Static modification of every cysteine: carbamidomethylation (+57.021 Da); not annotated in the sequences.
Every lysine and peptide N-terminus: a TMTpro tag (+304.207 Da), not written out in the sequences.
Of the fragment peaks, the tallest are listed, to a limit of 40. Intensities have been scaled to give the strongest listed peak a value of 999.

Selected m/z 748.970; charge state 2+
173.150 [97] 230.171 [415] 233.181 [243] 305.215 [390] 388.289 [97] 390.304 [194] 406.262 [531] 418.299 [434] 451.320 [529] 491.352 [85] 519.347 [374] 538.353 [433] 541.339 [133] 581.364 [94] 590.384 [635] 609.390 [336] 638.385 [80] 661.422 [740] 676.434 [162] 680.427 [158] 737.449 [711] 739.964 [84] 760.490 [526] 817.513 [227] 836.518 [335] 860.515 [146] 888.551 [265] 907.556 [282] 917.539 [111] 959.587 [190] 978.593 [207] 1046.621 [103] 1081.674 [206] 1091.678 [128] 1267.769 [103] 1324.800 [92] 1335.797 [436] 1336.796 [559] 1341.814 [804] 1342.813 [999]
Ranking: {"TLAAVGAASK": 0.99}
Formula: C54[13C]14H119N13[15N]4O19 | Monoisotopic mass: 1495.9219 Da | Share of listed intensity explained: 57% | Backbone bonds with an ion: 9 of 9 | From protein: Talin-1 (TLN1, Q9Y490) | Protein positions: 1742-1751 | Peptide ends: one end was not made by the enzyme | Residues the ladder does not order: none
Peak assignments: 451.32: y1, 538.35: y2, 609.39: y3, 680.43: y4, 737.45: y5, 836.52: y6, 907.56: y7, 978.59: y8, 1091.68: y9, 406.26: b1, 519.35: b2, 590.38: b3, 661.42: b4, 760.49: b5, 817.51: b6, 888.55: b7, 959.59: b8, 1046.62: b9, 491.35: a2, 739.96: precursor-H2O++, 305.22: tag ion

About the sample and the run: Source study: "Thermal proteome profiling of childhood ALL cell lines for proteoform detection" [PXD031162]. The material is from Homo sapiens. Recorded for this sample: material: cells; health: childhood B cell precursor acute lymphoblastic leukemia; extract: soluble protein after heat treatment; fraction: 57. Enzymatic digestion was performed using trypsin. Acquired on Q Exactive HF with HCD.